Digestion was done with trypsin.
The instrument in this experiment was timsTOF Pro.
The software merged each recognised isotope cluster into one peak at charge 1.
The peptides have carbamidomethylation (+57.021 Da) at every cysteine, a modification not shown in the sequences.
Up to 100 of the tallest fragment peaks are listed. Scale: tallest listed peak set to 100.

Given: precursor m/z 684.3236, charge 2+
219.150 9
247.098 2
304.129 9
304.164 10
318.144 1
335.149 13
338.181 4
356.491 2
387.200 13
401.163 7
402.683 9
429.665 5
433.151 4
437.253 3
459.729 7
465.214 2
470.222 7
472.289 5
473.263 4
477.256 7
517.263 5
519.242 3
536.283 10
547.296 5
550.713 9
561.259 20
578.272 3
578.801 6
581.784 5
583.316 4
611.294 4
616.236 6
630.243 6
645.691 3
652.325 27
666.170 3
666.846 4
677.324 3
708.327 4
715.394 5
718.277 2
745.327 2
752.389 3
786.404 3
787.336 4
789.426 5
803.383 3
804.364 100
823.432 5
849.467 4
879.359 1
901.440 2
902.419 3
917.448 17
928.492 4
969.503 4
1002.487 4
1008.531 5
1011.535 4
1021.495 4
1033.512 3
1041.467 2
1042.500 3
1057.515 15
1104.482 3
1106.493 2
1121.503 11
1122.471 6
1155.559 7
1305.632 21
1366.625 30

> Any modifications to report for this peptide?
Yes, the peptide carries oxidation on M4.

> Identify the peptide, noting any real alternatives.
FVGM(ox)LPEKDCR
Confidence: 99%
Alternatives: n/a

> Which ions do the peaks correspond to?
ion	m/z
y2	335.149
y4	578.272
y6	804.364
y6++	402.683
y7	917.448
y9	1121.503
y9++	561.259
b3	304.164
b9	1033.512
b9++	517.263
y3-NH3	433.151
y6-NH3	787.336
y9-CH4SO	1057.515
y9-NH3	1104.482
b4-CH4SO	387.200
b8-NH3	901.440
b9-CH4SO	969.503
a2	219.150
precursor-CH4SO++	652.325
int(PEKD)	470.222

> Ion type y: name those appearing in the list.
y2, y4, y6, y7 and y9.

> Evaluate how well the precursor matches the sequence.
The calculated m/z comes out at 684.3259, for an error of -3.4 ppm.